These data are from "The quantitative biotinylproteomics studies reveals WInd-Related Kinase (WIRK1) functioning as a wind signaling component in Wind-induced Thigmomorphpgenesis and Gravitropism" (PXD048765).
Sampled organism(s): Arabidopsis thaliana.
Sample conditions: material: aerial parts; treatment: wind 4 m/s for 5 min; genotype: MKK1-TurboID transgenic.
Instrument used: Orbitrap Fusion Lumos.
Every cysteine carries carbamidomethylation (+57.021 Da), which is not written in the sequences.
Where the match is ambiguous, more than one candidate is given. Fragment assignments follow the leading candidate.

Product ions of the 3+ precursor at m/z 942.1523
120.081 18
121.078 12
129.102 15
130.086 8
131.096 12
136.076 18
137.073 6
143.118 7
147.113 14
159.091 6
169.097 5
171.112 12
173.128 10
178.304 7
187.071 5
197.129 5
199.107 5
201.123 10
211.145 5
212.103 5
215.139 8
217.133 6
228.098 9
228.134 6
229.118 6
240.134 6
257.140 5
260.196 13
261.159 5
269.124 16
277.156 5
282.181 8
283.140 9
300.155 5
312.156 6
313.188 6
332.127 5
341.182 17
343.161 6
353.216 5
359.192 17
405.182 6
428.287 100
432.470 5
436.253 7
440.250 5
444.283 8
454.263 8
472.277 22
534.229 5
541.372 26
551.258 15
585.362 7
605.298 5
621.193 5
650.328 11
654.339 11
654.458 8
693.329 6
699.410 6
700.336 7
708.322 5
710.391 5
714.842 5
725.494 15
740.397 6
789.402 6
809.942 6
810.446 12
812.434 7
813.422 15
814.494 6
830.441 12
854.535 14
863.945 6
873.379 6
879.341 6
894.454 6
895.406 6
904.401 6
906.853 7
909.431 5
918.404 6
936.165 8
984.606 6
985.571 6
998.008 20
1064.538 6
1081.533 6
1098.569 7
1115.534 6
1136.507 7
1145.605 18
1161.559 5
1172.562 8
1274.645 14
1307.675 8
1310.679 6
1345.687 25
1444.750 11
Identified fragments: 147.11 y1, 260.20 y2, 428.29 y4, 541.37 y5, 654.46 y6, 725.49 y7, 854.54 y8, 985.57 y9, 1145.61 y10, 1274.65 y11, 1345.69 y12, 1444.75 y13, 863.95 y16^2, 998.01 y19^2, 359.19 b4, 472.28 b5, 585.36 b6, 699.41 b7, 830.44 b8, 1098.57 b11, 129.10 y1-H2O, 130.09 y1-NH3, 228.10 b3-H2O, 341.18 b4-H2O, 454.26 b5-H2O, 812.43 b8-H2O, 813.42 b8-NH3, 1081.53 b11-NH3, 444.28 a5, 143.12 AV-CO internal, 169.10 PA internal, 171.11 AV internal, 197.13 TL-H2O internal, 211.15 LP internal, 212.10 NP internal, 215.14 TL internal, 228.13 IN internal, 269.12 PGN internal, 282.18 LPA internal, 283.14 PNA internal, 300.16 VAE internal, 332.13 MEA internal, 551.26 PGNPNA internal
Proposed peptide: GSTLIINMPGNPNAVAECMEALLPALK - 99%
Modified residues: only the fixed ones
Formula: C122H206N32O38S3
Share of listed intensity explained: 59%
Bonds covered: 18 of 26
From protein: Molybdopterin biosynthesis protein CNX1 (CNX1, Q39054)
Position in protein: 591-617
Organism: Arabidopsis thaliana
Order not fixed by the main ion series: G1-L4, P9-N11, P12-A14, P24-A25